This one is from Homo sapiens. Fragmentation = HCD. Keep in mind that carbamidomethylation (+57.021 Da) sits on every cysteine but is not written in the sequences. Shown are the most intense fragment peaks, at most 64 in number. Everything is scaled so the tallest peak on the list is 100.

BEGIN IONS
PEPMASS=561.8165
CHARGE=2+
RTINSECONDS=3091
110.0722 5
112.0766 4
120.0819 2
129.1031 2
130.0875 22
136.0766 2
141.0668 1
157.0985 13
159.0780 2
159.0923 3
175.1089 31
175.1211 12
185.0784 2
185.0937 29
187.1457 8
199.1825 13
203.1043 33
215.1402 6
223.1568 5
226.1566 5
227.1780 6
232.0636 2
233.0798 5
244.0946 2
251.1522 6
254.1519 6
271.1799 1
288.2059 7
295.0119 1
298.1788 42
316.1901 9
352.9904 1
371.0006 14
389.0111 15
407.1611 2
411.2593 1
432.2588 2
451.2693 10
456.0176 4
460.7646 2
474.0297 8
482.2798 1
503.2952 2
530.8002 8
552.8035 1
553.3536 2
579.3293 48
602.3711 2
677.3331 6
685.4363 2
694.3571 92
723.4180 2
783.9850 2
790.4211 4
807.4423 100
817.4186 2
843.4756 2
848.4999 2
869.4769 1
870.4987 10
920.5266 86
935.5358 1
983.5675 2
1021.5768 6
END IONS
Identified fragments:
y1 +R: 175.1211
y2 +I: 288.2059
y3 +Y: 451.2693
y4 +Q: 579.3293
y5 +D: 694.3571
y6 +L: 807.4423
y7 +L: 920.5266
y7(2+): 460.7646
y8 +T: 1021.5768
b2 +TT: 203.1043
b3 +L: 316.1901
y2-NH3: 271.1799
y5-NH3: 677.3331
y6-NH3: 790.4211
b2-H2O: 185.0937
b3-H2O: 298.1788
b4-H2O: 411.2593
b7-H2O: 817.4186
a2: 175.1089
internal TL-CO: 187.1457
internal LL-CO: 199.1825
internal TL: 215.1402
internal LL: 227.1780
internal DQ: 244.0946
internal DQY: 407.1611
immonium Y: 136.0766
Call: TTLLDQYIR
Probability: 99%
Alternative assignments: -
Modifications: none
Molecular formula: C50H83N13O16
Error: +9.2 ppm
Bond coverage: 8 of 8
Source protein: Large ribosomal subunit protein uL10m (MRPL10, Q7Z7H8)
Precursor neutral mass: 1121.618 Da
Stretches of unproven order: none